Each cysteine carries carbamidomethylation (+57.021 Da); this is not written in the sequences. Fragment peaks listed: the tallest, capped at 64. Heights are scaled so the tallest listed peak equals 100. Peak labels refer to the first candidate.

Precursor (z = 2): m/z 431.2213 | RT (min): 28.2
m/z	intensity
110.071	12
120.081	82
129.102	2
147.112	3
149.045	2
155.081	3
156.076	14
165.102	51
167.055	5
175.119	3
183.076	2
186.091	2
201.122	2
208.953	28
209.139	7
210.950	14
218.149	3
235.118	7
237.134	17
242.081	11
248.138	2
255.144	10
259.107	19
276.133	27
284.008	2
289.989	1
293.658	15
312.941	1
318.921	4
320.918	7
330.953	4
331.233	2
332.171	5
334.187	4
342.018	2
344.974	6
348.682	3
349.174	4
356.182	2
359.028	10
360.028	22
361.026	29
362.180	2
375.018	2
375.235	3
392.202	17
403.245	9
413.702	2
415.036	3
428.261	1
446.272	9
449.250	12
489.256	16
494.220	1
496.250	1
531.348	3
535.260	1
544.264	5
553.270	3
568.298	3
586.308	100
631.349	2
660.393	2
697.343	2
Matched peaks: y1 +H = 156.076 | y2 +V = 255.144 | y3 +H = 392.202 | y4 +P = 489.256 | y5 +P = 586.308 | y5^2 = 293.658 | b2 +FQ = 276.133 | y2-H2O = 237.134 | y6-NH3 = 697.343 | y6-NH3^2 = 349.174 | b2-NH3 = 259.107 | a2 = 248.138 | internal PH = 235.118 | internal PPH = 332.171 | internal PHV = 334.187 | imm H = 110.071 | imm F = 120.081
Interpretation: FQPPHVH, 98%
PTMs: none
Formula: C41H56N12O9
Calculated monoisotopic mass: 860.4293 Da
Share of listed intensity explained: 54%
Bonds covered: 5 of 6
Protein: Metallophosphoesterase MPPED2 (MPPED2, Q15777)
Protein positions: 36-42
Observed mass: 860.428 Da

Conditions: The sample was prepared from Homo sapiens. MS2 fragmentation method: HCD.